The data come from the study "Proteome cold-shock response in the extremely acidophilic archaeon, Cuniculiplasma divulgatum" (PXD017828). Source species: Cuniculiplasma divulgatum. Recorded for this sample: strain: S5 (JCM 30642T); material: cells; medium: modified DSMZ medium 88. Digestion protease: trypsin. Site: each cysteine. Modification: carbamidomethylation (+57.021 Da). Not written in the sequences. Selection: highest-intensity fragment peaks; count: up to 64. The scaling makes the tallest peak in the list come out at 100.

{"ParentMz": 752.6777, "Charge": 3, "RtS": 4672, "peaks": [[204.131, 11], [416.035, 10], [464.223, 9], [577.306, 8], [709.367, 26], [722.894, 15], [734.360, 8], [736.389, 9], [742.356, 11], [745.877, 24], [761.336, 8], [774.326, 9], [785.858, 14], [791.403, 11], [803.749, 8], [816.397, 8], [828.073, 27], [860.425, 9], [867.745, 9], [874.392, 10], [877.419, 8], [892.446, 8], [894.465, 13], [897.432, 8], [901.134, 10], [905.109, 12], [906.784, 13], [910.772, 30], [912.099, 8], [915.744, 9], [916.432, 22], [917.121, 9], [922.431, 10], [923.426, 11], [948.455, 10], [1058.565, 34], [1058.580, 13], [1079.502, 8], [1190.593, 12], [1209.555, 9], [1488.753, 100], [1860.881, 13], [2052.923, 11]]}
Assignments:
y2 +GK: 204.131
y7: 877.419
y8 +A: 948.455
y9 +M: 1079.502
b19: 2052.923
y15-H2O 2+: 816.397
Possible sequences:
* SMEATSALSAVEMACWDIVGK (prob. 60%)
Measured neutral mass: 2255.011 Da